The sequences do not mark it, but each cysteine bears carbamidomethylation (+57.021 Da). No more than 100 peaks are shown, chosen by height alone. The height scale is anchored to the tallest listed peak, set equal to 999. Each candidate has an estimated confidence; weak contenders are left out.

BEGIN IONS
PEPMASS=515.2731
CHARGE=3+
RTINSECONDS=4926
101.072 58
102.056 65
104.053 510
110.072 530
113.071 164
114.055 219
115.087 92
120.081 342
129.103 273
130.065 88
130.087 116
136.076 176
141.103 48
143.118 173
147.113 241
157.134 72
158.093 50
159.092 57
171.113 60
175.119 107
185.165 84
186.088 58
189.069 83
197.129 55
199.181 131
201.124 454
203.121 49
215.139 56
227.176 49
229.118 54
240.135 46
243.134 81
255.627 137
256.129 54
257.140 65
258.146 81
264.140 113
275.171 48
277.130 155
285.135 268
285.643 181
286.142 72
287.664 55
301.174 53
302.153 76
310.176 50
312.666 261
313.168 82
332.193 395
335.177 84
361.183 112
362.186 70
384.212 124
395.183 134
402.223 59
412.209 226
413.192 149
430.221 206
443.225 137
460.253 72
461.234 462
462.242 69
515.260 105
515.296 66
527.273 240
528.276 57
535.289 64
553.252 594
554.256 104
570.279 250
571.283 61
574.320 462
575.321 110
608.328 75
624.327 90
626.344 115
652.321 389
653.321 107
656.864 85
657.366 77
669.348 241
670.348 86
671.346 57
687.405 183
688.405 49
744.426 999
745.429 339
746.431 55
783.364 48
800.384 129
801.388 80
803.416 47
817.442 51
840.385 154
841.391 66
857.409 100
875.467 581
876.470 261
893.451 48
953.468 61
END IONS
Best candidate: HFQR[Deamidated]VMGLIEGQK
Confidence: 98%
Could also be: -
Modified residues: citrullination on R4
Formula: C68H110N20O19S
Error: -0.1 ppm
Backbone bonds with an ion: 11 of 12
Protein: Aldehyde dehydrogenase, dimeric NADP-preferring (ALDH3A1, P30838)
Species: Homo sapiens
Matched peaks: immonium Q = 101.072, immonium E = 102.056, immonium M = 104.053, immonium H = 110.072, immonium F = 120.081, y1-18 = 129.103, y1-17 = 130.087, int. GL-28 = 143.118, y1 = 147.113, int. GQ-28 = 158.093, int. GL = 171.113, int. GQ = 186.088, int. MG = 189.069, int. LI-28 = 199.181, int. IE-28 = 215.139, int. LI = 227.176, int. IE = 243.134, a2 = 257.140, y2-17 = 258.146, y2 = 275.171, b4-17(2+) = 277.130, b2 = 285.135, b4(2+) = 285.643, b4(2+) isotope = 286.142, y5(2+) = 287.664, int. MGL = 302.153, y3 = 332.193, b5(2+) = 335.177, b3-18 = 395.183, b3 = 413.192, y4-18 = 443.225, y4 = 461.234, y4 isotope = 462.242, b4-17 = 553.252, b4-17 isotope = 554.256, b4 = 570.279, b4 isotope = 571.283, y5 = 574.320, y5 isotope = 575.321, b5-17 = 652.321, b5-17 isotope = 653.321, b5 = 669.348, b5 isotope = 670.348, b5 2nd isotope = 671.346, y6 = 687.405, y6 isotope = 688.405, y7 = 744.426, y7 isotope = 745.429, y7 2nd isotope = 746.431, b6-17 = 783.364, b6 = 800.384, b6 isotope = 801.388, b7-17 = 840.385, b7-17 isotope = 841.391, b7 = 857.409, y8 = 875.467, y8 isotope = 876.470, b8-17 = 953.468

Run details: Origin (species): Homo sapiens. Sample details: material: saliva; clinical group: healthy; fraction: 6. The peptides come from proteins digested with trypsin. MS/MS fragmentation: HCD.